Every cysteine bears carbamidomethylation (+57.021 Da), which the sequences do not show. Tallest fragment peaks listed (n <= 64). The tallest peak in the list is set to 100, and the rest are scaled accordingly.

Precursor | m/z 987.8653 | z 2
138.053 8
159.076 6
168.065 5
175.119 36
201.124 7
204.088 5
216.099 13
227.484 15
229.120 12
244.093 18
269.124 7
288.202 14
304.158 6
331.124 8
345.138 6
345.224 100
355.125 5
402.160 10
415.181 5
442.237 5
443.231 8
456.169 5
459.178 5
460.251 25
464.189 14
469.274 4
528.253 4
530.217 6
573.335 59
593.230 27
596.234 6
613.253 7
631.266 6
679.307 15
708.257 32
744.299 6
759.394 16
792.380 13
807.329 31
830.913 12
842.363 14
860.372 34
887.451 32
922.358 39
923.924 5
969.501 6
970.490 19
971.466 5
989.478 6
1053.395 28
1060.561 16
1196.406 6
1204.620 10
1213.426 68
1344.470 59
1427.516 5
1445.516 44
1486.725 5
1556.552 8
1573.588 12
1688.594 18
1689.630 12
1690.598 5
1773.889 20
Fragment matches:
1213.43	y9
1344.47	y10
1445.52	y11
922.36	y7
175.12	y1
708.26	y5
807.33	y6
1053.40	b9
593.23	y4
244.09	internal QD
1688.59	y13
464.19	y3
216.10	internal SQ
1573.59	y12
402.16	b4
1556.55	y12-NH3
331.12	internal SQD
269.12	b3-H2O
613.25	b6-H2O
345.14	internal DQT
530.22	b5
1196.41	y9-NH3
631.27	b6
304.16	y2
159.08	b2
744.30	b7-H2O
1427.52	y11-H2O
Interpretation: ASQDQTMCMDVDECER
Certainty: 99%
Next best: none found
Formula: C73H119N23O33S4; Theoretical neutral mass: 1973.7223 Da; Cleavages seen: 13 of 15; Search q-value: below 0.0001; Organism: Bos taurus; Measured neutral mass: 1973.716 Da

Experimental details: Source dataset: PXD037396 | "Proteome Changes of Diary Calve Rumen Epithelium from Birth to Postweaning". The sample originates from Bos taurus. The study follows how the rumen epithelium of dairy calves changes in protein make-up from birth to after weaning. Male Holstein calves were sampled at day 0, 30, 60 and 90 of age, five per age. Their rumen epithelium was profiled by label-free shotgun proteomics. Experimental condition: strain: Holstein; material: rumen epithelium. The protease here was trypsin. How were the spectra acquired? On Q Exactive HF, using HCD.